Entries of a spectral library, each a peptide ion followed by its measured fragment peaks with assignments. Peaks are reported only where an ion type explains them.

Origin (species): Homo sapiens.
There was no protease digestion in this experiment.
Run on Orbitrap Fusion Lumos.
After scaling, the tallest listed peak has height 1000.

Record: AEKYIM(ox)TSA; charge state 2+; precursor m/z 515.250
102.0552;181 = imm. E
173.0925;614 = a2
177.0875;410 = y2
201.0874;609 = b2
278.1351;177 = y3
329.1830;130 = b3
425.1713;144 = y4
474.2368;133 = b4-H2O
492.2464;351 = b4
552.2867;144 = int KYIM(ox)
605.3315;488 = b5
688.3683;583 = b6-CH4SO
752.3674;1000 = b6
829.4150;472 = y7
835.4051;356 = b7-H2O
853.4153;231 = b7
922.4361;640 = b8-H2O
P(correct): 0.99

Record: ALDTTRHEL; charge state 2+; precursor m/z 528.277
157.1340;184 = a2
185.1291;69 = b2
243.1348;35 = y2-H2O
300.1566;33 = b3
554.3063;21 = y4
655.3550;62 = y5
658.3545;35 = b6
756.4028;200 = y6
767.4189;39 = a7
795.4141;115 = b7
853.4196;59 = y7-H2O
854.4067;21 = y7-NH3
871.4301;729 = y7
896.4613;50 = a8
906.4460;12 = b8-H2O
924.4581;179 = b8
966.5056;20 = y8-H2O
984.5138;186 = y8
1055.5514;1000 = p
P(correct): 0.99

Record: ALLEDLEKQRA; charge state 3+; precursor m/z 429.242
157.1337;335 = a2
185.1287;90 = b2
358.1618;150 = int LED
372.7231;57 = y6²⁺
374.2156;54 = y3
502.3106;146 = y4
607.8423;65 = y10²⁺
631.3539;210 = y5
744.4391;137 = y6
859.4655;562 = y7
970.5001;241 = y8-H2O
988.5071;492 = y8
1101.5924;1000 = y9
P(correct): 0.99

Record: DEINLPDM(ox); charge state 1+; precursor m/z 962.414
166.0537;135 = y1
185.0924;42 = int PD-CO
200.1398;59 = int IN-CO
213.0876;148 = int PD
217.0825;107 = a2
228.1348;171 = int IN
245.0773;346 = b2
263.0702;39 = y2-H2O
281.0809;307 = y2
314.1354;104 = y3-CH4SO
326.1718;14 = int LPD
330.1669;31 = a3
341.2192;25 = int INL
358.1618;180 = b3
360.1234;96 = y3-H2O
378.1340;1000 = y3
427.2197;18 = y4-CH4SO
444.2100;21 = a4
454.1945;27 = b4-H2O
455.1786;32 = b4-NH3
472.2050;160 = b4
491.2184;114 = y4
568.2627;14 = b5-NH3
585.2895;92 = b5
P(correct): 0.99

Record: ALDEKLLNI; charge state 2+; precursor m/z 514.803
132.1024;106 = y1
157.1339;718 = a2
185.1290;246 = b2
228.1350;24 = y2-H2O
229.1191;92 = y2-NH3
245.0775;19 = int DE
246.1455;114 = y2
300.1563;62 = b3
355.1624;15 = int DEK-H2O
355.2716;17 = int KLL
373.1729;41 = int DEK
429.1994;33 = b4
484.3143;21 = int EKLL
486.2574;182 = int LDEK
557.2945;41 = b5
583.3830;18 = y5-NH3
600.4099;88 = y5
652.3688;54 = b6-H2O
670.3793;160 = b6
729.4532;148 = y6
755.4680;43 = a7
783.4637;218 = b7
826.4700;56 = y7-H2O
827.4544;166 = y7-NH3
844.4799;1000 = y7
880.4798;82 = b8-NH3
897.5063;107 = b8
957.5643;63 = y8
P(correct): 0.99